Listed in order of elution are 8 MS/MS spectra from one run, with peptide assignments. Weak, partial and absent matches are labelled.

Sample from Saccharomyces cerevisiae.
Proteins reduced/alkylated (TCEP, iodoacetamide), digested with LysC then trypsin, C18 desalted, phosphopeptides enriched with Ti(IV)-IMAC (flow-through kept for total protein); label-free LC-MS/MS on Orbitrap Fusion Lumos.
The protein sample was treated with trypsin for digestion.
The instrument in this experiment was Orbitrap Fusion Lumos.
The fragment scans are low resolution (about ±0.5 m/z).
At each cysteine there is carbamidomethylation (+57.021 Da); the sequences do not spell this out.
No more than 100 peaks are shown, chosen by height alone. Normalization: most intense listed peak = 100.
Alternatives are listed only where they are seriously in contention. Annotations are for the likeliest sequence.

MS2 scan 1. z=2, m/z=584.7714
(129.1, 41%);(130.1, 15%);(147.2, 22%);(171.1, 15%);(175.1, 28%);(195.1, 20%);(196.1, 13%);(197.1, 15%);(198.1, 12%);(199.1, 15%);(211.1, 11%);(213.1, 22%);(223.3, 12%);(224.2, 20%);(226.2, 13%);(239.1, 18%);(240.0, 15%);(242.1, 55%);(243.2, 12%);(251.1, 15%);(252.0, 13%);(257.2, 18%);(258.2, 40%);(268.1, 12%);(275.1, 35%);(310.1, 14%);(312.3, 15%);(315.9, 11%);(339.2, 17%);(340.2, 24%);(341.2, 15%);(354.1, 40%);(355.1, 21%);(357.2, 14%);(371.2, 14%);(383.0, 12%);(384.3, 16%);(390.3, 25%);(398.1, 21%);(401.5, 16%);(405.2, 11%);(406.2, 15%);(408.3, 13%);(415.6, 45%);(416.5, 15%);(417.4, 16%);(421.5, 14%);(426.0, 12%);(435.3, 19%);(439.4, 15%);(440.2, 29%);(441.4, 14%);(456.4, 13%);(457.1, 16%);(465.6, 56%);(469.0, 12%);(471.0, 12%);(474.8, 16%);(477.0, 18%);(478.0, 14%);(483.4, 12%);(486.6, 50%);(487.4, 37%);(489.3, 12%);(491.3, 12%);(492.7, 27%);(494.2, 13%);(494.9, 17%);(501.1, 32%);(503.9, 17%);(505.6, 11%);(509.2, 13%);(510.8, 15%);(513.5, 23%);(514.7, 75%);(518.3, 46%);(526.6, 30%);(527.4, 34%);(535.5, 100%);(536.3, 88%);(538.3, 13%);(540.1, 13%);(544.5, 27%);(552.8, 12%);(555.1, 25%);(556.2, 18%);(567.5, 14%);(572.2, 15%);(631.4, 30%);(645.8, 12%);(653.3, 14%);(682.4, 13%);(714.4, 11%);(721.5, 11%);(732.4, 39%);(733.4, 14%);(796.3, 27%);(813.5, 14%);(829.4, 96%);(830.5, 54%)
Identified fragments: y1 147.2, y2 275.1, y3 390.3, y4 518.3, y5 631.4, y6 732.4, y7 829.4, y7++ 415.6, b3 340.2, b5 538.3, y1-H2O 129.1, y2-H2O 257.2, b3-H3PO4 242.1, b4-H3PO4 339.2, b5-H3PO4 440.2, b8-H3PO4 796.3, precursor-H3PO4++ 535.5, y6 iso1 733.4, y7 iso1 830.5
Peptide: SAT[+79.9663]PTLQDQK
Probability: 0.65
Alternatives: S[+79.9663]ATPTLQDQK (0.35)
The site of the modification is ambiguous.
Protein's organism: Saccharomyces cerevisiae

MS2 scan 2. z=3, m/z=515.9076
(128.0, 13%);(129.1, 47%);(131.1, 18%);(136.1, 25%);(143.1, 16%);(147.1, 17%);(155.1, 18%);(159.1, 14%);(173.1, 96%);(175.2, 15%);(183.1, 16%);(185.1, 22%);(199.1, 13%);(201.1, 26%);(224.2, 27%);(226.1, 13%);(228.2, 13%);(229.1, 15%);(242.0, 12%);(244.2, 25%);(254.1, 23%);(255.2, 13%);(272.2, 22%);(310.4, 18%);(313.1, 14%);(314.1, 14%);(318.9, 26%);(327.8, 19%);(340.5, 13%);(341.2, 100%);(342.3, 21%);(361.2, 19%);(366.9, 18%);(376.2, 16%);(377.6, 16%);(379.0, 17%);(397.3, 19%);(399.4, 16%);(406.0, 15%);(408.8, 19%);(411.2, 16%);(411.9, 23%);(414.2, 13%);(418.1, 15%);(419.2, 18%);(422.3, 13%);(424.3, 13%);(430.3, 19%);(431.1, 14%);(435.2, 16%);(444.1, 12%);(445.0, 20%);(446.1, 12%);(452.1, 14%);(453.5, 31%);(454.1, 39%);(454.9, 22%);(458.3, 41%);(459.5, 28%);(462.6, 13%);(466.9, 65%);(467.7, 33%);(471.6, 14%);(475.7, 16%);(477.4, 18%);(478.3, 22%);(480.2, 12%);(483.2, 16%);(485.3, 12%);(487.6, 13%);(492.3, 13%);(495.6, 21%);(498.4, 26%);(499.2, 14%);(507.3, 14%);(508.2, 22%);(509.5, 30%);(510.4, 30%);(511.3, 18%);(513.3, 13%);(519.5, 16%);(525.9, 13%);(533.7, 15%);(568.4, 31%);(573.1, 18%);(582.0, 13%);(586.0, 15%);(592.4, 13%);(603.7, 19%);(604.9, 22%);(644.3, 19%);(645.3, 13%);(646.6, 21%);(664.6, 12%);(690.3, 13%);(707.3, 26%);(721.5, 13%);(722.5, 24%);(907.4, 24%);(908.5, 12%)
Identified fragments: y1 147.1, y2 244.2, y3 341.2, y4 478.3, y5 592.4, y6 707.3, y8 907.4, y8++ 454.1, y10++ 568.4, b2 159.1, y1-H2O 129.1, b4-H3PO4 313.1, y8 iso1 908.5
Peptide: AST[+79.9663]AVESLDNHPPK
Probability: 0.80
Alternatives: AS[+79.9663]TAVESLDNHPPK (0.10); ASTAVES[+79.9663]LDNHPPK (0.05)
The site of the modification is ambiguous.
Protein's organism: Saccharomyces cerevisiae

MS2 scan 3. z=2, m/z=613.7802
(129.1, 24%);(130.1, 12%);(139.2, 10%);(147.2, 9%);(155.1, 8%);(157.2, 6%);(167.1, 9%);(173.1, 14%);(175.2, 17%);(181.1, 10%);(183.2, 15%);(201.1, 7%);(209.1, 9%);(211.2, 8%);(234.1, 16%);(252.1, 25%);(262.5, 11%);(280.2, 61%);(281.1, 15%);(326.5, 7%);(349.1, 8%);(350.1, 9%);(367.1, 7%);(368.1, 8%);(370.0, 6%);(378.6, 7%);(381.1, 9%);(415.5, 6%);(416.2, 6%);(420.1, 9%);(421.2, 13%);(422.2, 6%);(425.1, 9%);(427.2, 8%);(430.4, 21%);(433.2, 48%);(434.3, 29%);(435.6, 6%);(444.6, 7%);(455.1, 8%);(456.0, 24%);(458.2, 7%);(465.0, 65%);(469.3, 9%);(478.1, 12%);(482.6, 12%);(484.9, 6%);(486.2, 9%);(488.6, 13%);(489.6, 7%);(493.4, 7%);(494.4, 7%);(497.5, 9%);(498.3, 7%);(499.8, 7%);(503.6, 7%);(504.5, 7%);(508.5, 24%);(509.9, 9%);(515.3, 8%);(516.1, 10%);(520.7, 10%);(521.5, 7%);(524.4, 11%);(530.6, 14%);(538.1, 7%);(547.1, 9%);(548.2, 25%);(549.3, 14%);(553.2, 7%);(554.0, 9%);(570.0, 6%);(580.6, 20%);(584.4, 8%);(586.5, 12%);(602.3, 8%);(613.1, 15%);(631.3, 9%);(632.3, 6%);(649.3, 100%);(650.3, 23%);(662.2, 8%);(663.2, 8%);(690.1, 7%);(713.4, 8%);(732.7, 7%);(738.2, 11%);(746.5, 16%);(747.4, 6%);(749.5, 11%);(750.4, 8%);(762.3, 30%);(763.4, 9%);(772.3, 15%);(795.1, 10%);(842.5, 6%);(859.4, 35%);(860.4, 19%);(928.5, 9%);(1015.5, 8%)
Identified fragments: y1 175.2, y4 433.2, y5 548.2, y6 649.3, y7 762.3, y8 859.4, y8++ 430.4, b2 201.1, b3 368.1, y1-H2O 157.2, y4-NH3 416.2, y8-NH3 842.5, y9-H3PO4 928.5, y10-H3PO4 1015.5, b2-H2O 183.2, b3-H2O 350.1, b4-H3PO4 367.1, a2 173.1, b4 or y9-H3PO4++ 465.0, y6 iso1 650.3, y7 iso1 763.4, y8 iso1 860.4
Peptide: LSS[+79.9663]PLTDSGNR
Probability: 0.75
Alternatives: LS[+79.9663]SPLTDSGNR (0.25)
The site of the modification is ambiguous.
Protein's organism: Saccharomyces cerevisiae

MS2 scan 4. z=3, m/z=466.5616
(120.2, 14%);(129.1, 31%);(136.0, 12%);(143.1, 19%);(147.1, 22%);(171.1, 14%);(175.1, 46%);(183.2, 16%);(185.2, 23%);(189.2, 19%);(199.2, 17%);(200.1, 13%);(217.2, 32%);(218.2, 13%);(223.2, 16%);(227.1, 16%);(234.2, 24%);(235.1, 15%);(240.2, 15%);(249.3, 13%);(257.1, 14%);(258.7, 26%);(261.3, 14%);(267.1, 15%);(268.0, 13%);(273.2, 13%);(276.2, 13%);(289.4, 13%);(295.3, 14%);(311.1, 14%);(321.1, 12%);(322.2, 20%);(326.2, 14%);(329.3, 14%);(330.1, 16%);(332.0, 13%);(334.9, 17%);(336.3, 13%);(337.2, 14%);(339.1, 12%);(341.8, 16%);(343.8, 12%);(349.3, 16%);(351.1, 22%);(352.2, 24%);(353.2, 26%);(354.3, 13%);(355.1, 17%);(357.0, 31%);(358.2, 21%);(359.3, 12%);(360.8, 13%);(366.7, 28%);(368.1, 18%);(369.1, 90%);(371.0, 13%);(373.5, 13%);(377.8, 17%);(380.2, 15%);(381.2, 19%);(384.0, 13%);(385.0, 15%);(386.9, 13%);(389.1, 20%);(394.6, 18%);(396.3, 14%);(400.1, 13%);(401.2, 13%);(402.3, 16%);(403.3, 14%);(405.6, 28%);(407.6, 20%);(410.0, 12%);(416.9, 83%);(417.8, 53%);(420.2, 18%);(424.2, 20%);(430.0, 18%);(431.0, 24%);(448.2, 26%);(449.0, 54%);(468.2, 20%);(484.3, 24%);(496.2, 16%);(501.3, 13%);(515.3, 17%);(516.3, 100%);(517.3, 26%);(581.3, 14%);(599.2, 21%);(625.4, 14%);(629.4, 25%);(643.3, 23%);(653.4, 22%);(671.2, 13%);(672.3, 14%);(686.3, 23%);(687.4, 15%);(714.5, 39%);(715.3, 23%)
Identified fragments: y1 175.1, y4 516.3, y5 629.4, y6 686.3, y6++ 343.8, b4 484.3, b5 599.2, b6++ 357.0, b9++ 515.3, y3 or a3 369.1, y9++ or b5-H3PO4 501.3, y4 iso1 517.3
Peptide: KT[+79.9663]SSDLGIFGHR
Probability: 0.65
Alternatives: KTS[+79.9663]SDLGIFGHR (0.15); KTSS[+79.9663]DLGIFGHR (0.15)
The site of the modification is ambiguous.
Protein's organism: Saccharomyces cerevisiae

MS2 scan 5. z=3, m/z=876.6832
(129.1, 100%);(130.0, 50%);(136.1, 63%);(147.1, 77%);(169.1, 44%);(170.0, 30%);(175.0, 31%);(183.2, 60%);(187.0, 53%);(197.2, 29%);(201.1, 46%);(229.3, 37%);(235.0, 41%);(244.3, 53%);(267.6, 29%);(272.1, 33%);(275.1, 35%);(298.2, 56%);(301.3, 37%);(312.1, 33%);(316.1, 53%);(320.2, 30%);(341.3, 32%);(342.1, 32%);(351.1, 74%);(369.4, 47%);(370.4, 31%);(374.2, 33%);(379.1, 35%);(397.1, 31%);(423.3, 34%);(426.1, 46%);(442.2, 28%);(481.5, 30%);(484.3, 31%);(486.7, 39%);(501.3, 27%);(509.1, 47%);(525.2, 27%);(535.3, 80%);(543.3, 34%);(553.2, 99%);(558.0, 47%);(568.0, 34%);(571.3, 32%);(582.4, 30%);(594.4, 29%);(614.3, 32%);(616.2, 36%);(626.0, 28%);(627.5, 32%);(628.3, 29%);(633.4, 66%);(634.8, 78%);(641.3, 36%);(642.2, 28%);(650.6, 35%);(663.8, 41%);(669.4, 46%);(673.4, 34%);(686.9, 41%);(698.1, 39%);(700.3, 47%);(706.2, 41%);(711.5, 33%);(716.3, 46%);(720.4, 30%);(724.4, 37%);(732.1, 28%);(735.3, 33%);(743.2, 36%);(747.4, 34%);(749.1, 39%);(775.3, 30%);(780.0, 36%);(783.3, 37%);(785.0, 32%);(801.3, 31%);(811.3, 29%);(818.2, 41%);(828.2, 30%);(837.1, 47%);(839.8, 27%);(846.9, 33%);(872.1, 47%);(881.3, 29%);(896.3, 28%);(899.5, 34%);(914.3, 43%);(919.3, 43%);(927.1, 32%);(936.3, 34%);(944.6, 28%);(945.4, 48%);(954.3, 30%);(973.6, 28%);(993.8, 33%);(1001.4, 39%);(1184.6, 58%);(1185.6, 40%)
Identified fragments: y1 147.1, y3 374.2, y6 747.4, y7 818.2, y12++ 732.1, y15++ 944.6, b2 187.0, b3 316.1, b6 641.3, b13++ 780.0, imm. Y 136.1
Peptide: EGEVEPVDM[+15.9949]YT[+79.9663]PDT[+79.9663]AADEEARK
Probability: 0.85
Alternatives: EGEVEPVDM[+15.9949]Y[+79.9663]TPDT[+79.9663]AADEEARK (0.10)
The site of the modification is ambiguous.
Molecular formula: C102H160N26O49P2S; Protein's organism: Saccharomyces cerevisiae; Residues the ladder does not order: E1-G2, V4-P6, D8-Y10, T11-D13, T14-A15, D17-E19, A20-R21

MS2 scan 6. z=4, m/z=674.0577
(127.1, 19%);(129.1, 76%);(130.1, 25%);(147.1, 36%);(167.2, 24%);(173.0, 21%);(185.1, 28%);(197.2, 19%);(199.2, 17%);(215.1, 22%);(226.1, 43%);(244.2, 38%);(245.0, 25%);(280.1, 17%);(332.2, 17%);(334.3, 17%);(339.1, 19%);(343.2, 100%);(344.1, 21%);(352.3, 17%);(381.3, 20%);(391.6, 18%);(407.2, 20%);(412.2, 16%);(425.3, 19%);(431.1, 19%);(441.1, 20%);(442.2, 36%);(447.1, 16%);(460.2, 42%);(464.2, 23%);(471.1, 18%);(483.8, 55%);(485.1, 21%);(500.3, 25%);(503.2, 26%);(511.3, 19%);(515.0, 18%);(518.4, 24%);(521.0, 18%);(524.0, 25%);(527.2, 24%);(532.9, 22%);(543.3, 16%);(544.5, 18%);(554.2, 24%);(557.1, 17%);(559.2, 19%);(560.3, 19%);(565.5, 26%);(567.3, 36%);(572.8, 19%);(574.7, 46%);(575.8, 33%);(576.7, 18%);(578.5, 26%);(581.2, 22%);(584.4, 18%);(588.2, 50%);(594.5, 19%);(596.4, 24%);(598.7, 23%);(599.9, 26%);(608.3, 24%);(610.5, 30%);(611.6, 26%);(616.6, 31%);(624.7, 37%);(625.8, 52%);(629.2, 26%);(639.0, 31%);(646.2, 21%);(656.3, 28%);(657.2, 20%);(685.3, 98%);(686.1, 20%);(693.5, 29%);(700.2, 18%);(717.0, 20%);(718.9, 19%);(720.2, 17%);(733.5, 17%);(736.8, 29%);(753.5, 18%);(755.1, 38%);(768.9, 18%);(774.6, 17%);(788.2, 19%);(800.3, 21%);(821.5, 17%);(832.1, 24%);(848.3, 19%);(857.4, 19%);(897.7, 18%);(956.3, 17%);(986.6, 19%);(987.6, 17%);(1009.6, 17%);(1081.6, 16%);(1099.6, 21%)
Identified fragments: y1 147.1, y2 244.2, y4 460.2, y5 588.2, y6 685.3, y6++ 343.2, y8 857.4, y9 986.6, y10 1099.6, b2 173.0, y1-H2O 129.1, y2-H2O 226.1, b5-NH3 471.1, b6-H2O 557.1, y6 iso1 686.1
Peptide: GDNNSSHS[+79.9663]PIS[+79.9663]PLKIETAPQESPK
Probability: 0.50
Alternatives: GDNNSS[+79.9663]HSPIS[+79.9663]PLKIETAPQESPK (0.15); GDNNS[+79.9663]SHSPIS[+79.9663]PLKIETAPQESPK (0.15); GDNNS[+79.9663]SHS[+79.9663]PISPLKIETAPQESPK (0.10)
The site of the modification is ambiguous.
Protein's organism: Saccharomyces cerevisiae

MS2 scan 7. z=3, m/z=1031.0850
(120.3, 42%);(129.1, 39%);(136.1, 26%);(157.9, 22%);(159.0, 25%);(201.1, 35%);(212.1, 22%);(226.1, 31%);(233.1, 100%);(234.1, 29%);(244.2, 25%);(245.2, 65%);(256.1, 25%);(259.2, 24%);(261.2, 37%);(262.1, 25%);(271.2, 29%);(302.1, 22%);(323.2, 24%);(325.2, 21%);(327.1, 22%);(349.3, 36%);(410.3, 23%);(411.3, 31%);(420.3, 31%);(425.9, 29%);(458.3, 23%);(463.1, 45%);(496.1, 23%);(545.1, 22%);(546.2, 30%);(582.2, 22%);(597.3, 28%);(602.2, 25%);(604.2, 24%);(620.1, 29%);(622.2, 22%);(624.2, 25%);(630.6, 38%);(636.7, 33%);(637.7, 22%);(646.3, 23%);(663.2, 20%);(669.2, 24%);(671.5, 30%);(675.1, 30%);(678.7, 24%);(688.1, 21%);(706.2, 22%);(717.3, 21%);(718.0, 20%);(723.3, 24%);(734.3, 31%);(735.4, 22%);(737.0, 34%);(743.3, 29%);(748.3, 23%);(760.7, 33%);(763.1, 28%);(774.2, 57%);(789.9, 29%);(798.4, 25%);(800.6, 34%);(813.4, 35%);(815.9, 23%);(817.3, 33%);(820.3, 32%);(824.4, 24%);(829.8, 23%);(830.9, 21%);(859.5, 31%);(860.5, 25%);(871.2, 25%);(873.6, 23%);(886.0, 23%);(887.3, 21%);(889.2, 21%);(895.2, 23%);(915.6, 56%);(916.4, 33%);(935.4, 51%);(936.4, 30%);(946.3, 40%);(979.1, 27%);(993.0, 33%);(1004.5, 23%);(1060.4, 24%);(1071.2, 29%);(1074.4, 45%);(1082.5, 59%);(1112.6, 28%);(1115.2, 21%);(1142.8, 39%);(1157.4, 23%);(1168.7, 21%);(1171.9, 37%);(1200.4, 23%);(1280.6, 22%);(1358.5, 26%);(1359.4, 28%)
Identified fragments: y3 349.3, y4 420.3, y6 620.1, y8 820.3, y9 935.4, y10 1082.5, y12 1358.5, b2 261.2, b7++ 410.3, b13++ 774.2, b20++ 1171.9, y1-H2O 129.1, a2 233.1, imm. F 120.3, y9 iso1 936.4
Peptide: FIEATKES[+79.9663]DEDSDADEFFDAEEAASDK
Probability: 0.65
Alternatives: FIEAT[+79.9663]KESDEDSDADEFFDAEEAASDK (0.30); FIEATKESDEDS[+79.9663]DADEFFDAEEAASDK (0.05)
The site of the modification is ambiguous.
Protein's organism: Saccharomyces cerevisiae

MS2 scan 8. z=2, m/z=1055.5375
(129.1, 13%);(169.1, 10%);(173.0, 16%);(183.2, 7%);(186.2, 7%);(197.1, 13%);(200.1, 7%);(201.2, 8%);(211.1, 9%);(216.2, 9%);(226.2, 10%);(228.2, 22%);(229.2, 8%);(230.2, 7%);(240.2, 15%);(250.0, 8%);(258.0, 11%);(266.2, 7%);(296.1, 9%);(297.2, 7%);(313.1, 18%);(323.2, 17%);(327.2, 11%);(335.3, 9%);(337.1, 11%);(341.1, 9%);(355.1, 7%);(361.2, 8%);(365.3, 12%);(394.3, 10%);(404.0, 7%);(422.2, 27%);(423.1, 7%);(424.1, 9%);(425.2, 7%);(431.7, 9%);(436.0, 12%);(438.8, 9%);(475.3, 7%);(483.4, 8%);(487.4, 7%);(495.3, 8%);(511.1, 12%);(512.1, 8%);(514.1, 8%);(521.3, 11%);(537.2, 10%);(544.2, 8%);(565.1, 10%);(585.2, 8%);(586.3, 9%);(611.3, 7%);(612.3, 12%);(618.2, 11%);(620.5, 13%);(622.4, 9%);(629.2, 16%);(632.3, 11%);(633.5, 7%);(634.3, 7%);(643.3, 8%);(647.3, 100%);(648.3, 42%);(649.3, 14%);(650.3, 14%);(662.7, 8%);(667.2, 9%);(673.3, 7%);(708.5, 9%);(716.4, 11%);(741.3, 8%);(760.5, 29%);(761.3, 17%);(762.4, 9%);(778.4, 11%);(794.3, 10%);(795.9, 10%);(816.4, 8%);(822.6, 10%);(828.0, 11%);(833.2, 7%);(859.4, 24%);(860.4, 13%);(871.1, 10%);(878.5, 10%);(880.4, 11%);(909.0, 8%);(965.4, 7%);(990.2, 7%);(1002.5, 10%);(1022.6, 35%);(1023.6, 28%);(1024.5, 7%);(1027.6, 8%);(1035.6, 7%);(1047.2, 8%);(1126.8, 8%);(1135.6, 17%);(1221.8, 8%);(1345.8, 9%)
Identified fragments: y3 335.3, y4 422.2, y6 647.3, y7 760.5, y8 859.4, y9 1022.6, y10 1135.6, y12 1345.8, b2 228.2, y1-H2O 129.1, b2-NH3 211.1, a2 200.1, y4 iso1 423.1, y6 iso1 648.3, y7 iso1 761.3, y8 iso1 860.4, y9 iso1 1023.6
Peptide: VQES[+79.9663]PSGPLIYVLPQSSTK
Probability: 0.85
Alternatives: VQESPS[+79.9663]GPLIYVLPQSSTK (0.15)
The site of the modification is ambiguous.
Molecular formula: C91H149N22O33P; Protein's organism: Saccharomyces cerevisiae; Residues the ladder does not order: V1-Q2, E3-G7, P8-L9, P14-Q15, S17-K19